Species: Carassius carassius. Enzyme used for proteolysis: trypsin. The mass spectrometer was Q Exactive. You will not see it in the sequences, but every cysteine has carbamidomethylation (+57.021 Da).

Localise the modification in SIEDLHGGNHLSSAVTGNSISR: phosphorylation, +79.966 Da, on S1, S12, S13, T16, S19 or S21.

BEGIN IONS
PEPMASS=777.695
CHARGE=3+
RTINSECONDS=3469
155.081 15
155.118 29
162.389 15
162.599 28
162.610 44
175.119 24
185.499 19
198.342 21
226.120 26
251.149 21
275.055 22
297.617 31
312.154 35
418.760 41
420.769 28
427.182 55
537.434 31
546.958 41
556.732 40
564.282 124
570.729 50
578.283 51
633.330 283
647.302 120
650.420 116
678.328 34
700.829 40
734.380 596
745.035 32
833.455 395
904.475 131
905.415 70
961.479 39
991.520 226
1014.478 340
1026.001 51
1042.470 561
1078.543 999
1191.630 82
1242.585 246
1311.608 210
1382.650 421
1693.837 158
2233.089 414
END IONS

Agreement with y11 at 1078.543, y12 at 1191.630 and y17 at 1693.837 is found for S1 but not for S12. The ions y10 at 991.520, y11 at 1078.543 and y17 at 1693.837 fit S1 and not S13. y7 at 734.380, y8 at 833.455 and y11 at 1078.543: consistent with S1, not with T16. Modified at S1: S(+79.97)IEDLHGGNHLSSAVTGNSISR.

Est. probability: 99%
Fragment matches: 175.12 = y1, 251.15 = internal LH, 312.15 = b3-H3PO4, 427.18 = b4-H3PO4, 570.73 = b10++, 578.28 = b11-H3PO4++, 633.33 = y6, 700.83 = b14-H3PO4++, 734.38 = y7, 745.04 = p-H3PO4+++, 833.46 = y8, 904.48 = y9, 905.42 = b9-H3PO4, 961.48 = y19++, 991.52 = y10, 1026.00 = y20++, 1042.47 = b10-H3PO4, 1078.54 = y11, 1191.63 = y12, 1242.59 = b12-H3PO4, 1693.84 = y17